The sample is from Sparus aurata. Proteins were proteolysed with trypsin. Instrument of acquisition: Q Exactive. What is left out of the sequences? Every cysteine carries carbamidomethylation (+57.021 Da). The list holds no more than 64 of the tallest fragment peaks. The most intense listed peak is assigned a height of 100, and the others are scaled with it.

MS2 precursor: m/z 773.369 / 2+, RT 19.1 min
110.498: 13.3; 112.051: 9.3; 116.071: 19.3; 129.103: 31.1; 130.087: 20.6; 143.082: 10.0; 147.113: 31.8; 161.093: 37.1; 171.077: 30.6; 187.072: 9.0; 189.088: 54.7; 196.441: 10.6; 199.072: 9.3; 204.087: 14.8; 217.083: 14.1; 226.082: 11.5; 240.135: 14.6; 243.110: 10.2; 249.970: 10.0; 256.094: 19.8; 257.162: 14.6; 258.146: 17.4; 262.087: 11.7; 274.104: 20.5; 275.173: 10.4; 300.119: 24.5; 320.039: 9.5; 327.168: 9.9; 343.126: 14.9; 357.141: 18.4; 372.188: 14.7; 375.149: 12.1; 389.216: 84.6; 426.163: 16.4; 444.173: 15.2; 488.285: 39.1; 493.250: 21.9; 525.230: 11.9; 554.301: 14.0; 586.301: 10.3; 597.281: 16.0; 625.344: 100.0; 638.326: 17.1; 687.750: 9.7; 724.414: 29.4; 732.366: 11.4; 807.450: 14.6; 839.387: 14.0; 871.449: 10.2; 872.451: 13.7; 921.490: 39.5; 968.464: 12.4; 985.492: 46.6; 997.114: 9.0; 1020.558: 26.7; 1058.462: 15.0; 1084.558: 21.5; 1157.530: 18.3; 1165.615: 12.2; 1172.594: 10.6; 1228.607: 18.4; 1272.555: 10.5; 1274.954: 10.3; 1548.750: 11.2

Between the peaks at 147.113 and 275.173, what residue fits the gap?
Measured gap 128.060 versus residue mass 128.059: a match to glutamine (Q).

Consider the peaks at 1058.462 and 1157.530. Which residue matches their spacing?
Peak-to-peak difference 99.068; matches valine (V), residue mass 99.068.

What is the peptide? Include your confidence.
TSEGSVNM[Oxidation]VHVNQK 99%

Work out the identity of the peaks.
625.344 = y_5; 389.216 = y_3; 189.088 = b_2; 985.492 = y_8; 921.490 = y_8-CH4SO; 488.285 = y_4; 161.093 = a_2; 147.113 = y_1; 129.103 = y_1-H2O; 171.077 = b_2-H2O; 724.414 = y_6; 1020.558 = y_9-CH4SO; 300.119 = b_3-H2O; 493.250 = y_8^2; 1084.558 = y_9; 130.087 = y_1-NH3; 274.104 = internal SEG; 256.094 = internal SEG-H2O; 357.141 = b_4-H2O; 1228.607 = y_11; 1157.530 = b_11; 258.146 = y_2-NH3; 444.173 = b_5-H2O; 1058.462 = b_10; 372.188 = y_3-NH3; 257.162 = y_2-H2O; 807.450 = y_7-CH4SO; 217.083 = internal SE; 554.301 = y_10-CH4SO^2; 968.464 = y_8-NH3; 375.149 = b_4; 262.087 = internal NM[Oxidation]; 275.173 = y_2; 586.301 = y_10^2; 871.449 = y_7; 243.110 = internal NQ; 199.072 = internal SE-H2O; 187.072 = internal EG

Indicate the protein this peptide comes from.
Uncharacterized protein (A0A671UBK6), residues 214 to 227; number of other genes with the same peptide: 1.

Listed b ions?
b2, b4, b10 and b11.

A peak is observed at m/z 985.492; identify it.
m/z 985.492 corresponds to y_8, i.e. the last 8 residues (NMVHVNQK), charge 1+.

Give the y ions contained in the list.
y1, y2, y3, y4, y5, y6, y7, y8, y9, y10 and y11.